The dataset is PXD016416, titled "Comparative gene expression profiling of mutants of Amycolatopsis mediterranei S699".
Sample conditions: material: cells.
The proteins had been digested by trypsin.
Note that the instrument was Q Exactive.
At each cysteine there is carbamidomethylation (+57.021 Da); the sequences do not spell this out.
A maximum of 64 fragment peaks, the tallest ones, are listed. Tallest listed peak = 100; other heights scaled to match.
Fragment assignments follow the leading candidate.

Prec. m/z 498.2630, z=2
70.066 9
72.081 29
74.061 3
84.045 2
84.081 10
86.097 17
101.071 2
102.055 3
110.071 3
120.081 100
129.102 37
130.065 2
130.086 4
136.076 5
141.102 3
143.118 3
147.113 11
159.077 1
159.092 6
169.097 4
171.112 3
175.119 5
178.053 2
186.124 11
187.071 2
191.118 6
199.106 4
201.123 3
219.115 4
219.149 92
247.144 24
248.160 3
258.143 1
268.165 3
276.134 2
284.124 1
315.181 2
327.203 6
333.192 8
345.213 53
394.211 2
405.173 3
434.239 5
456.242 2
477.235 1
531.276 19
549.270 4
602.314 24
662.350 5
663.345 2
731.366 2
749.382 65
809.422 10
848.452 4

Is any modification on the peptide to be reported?
Modifications to report: none.

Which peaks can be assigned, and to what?
- 70.066: imm(P)
- 72.081: imm(V)
- 74.061: imm(T)
- 84.045: imm(E-H2O)
- 84.081: imm(K-NH3)
- 102.055: imm(E)
- 120.081: imm(F)
- 129.102: y1-H2O
- 130.086: y1-NH3
- 147.113: y1
- 159.077: int(GE-CO)
- 171.112: int(PT-CO)
- 187.071: int(GE)
- 199.106: int(PT)
- 219.149: a2
- 247.144: b2
- 248.160: y2
- 276.134: int(FAG)
- 284.124: int(GEP)
- 327.203: y3-H2O
- 345.213: y3
- 394.211: b3
- 456.242: y4-H2O
- 531.276: y5
- 602.314: y6
- 731.366: y7-H2O
- 749.382: y7
- 848.452: y8

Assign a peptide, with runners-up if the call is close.
FVFAGEPTK
Posterior probability: 99%
Lower-ranked matches: none found

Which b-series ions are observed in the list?
b2 and b3.